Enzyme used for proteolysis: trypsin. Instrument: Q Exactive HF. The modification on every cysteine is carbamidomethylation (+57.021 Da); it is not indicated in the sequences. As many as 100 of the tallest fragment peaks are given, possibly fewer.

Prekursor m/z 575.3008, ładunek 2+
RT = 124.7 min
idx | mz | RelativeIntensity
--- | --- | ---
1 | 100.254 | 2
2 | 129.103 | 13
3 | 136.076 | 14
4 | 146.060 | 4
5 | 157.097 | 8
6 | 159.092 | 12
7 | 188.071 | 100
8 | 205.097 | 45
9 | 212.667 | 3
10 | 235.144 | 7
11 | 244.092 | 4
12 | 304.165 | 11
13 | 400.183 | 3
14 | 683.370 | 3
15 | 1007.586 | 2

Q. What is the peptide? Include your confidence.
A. GVGGEVLAYVW
Assignment confidence: high
Close rivals: none found

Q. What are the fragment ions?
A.
205.10  y1 +W
304.17  y2 +V
157.10  b2 +GV
400.18  b5 +GGE
683.37  b8 +VLA
129.10  a2
244.09  GGE internal
136.08  imm. Y
159.09  imm. W

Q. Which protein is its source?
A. Small ribosomal subunit protein uS8 (rpsH, A0A147EWJ9, Microbacterium testaceum), residues 122 to 132; the same sequence is also encoded elsewhere (other genes: 1).

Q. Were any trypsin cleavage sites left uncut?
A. There are none.

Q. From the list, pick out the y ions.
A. y1 and y2.

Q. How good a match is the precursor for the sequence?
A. m/z calculated: 575.3006. Resulting error: +0.4 ppm.